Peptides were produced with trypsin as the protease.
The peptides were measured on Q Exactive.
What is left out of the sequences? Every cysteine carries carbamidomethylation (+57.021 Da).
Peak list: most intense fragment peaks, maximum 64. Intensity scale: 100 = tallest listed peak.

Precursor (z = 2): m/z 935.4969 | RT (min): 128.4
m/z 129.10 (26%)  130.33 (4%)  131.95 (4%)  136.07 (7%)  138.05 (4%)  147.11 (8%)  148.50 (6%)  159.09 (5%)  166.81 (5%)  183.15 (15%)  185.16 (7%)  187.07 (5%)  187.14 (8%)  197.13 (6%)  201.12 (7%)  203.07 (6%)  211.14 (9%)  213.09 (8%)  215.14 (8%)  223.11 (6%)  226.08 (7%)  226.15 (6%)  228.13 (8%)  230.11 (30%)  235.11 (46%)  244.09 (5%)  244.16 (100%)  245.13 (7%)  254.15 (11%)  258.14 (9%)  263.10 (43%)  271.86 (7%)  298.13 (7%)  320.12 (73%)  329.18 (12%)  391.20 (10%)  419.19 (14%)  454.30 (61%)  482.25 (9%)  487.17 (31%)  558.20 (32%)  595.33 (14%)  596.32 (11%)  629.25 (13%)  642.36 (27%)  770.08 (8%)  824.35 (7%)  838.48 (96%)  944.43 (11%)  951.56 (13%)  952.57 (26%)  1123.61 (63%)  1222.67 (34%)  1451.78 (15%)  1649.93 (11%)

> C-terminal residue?
K (lysine).

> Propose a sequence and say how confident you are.
DFGVTQVGDIPVGMPIPK [99%]

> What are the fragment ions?
129.10  y1-18
147.11  y1
183.15  int IP-28
197.13  int PV
201.12  int VT
211.14  int IP
226.15  y2-18
228.13  int QV
230.11  int TQ
235.11  a2
244.16  y2
254.15  int PVG
258.14  int GVT
263.10  b2
320.12  b3
329.18  int VTQ
391.20  a4
419.19  b4
454.30  y4
595.33  int PVGMPI
642.36  y6
838.48  y8
951.56  y9
1123.61  y11
1222.67  y12
1451.78  y14